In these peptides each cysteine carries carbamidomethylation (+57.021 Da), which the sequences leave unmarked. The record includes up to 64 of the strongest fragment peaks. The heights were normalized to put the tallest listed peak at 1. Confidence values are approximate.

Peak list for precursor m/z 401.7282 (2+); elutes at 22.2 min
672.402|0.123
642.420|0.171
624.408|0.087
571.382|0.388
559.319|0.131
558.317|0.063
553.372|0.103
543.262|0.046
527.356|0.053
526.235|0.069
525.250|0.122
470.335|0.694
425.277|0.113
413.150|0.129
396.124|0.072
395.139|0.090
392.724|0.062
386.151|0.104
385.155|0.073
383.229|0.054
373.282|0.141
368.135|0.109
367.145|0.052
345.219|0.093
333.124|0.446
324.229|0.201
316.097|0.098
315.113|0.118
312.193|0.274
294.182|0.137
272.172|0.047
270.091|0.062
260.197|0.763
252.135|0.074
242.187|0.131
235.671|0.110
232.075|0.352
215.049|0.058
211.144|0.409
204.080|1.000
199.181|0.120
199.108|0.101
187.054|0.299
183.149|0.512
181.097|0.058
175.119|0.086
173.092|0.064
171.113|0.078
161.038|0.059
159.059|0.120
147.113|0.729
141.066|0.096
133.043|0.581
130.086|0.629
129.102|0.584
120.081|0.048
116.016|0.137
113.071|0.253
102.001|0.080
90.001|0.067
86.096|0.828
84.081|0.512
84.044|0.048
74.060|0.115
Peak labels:
* 147.11 = y1
* 260.20 = y2
* 373.28 = y3
* 470.34 = y4
* 235.67 = y4^2+
* 571.38 = y5
* 642.42 = y6
* 232.08 = b2
* 333.12 = b3
* 543.26 = b5
* 129.10 = y1-H2O
* 130.09 = y1-NH3
* 242.19 = y2-H2O
* 553.37 = y5-H2O
* 624.41 = y6-H2O
* 315.11 = b3-H2O
* 525.25 = b5-H2O
* 133.04 = a1
* 204.08 = a2
* 392.72 = parent-H2O^2+
* 171.11 = internal TP-CO
* 173.09 = internal AT
* 181.10 = internal TP-H2O
* 183.15 = internal PI-CO
* 199.11 = internal TP
* 211.14 = internal PI
* 294.18 = internal TPI-H2O
* 312.19 = internal TPI
* 324.23 = internal PIL
* 383.23 = internal ATPI
* 425.28 = internal TPIL
* 74.06 = Imm-T
* 84.08 = Imm-K-NH3
* 86.10 = Imm-L/I
Interpretation: CATPILK, probability 99%
Elemental formula: C35H63N9O10S; Theoretical neutral mass: 801.4419 Da; Precursor error: -0.0 ppm; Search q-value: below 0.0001; Protein match: Thylakoid membrane protein slr0575 (KIW84_011567, A0A9D5BFD0); Location: 204-210; Protein's organism: Pisum sativum; Order not fixed by the main ion series: none

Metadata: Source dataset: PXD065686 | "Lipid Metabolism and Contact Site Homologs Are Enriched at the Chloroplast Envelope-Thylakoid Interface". This one is from Lathyrus oleraceus. Recorded for this sample: material: chloroplast membrane fraction; extract: sucrose gradient membrane fraction, in-gel tryptic digest. Peptides were produced with trypsin as the protease. Mass spectrometer used: Orbitrap Eclipse.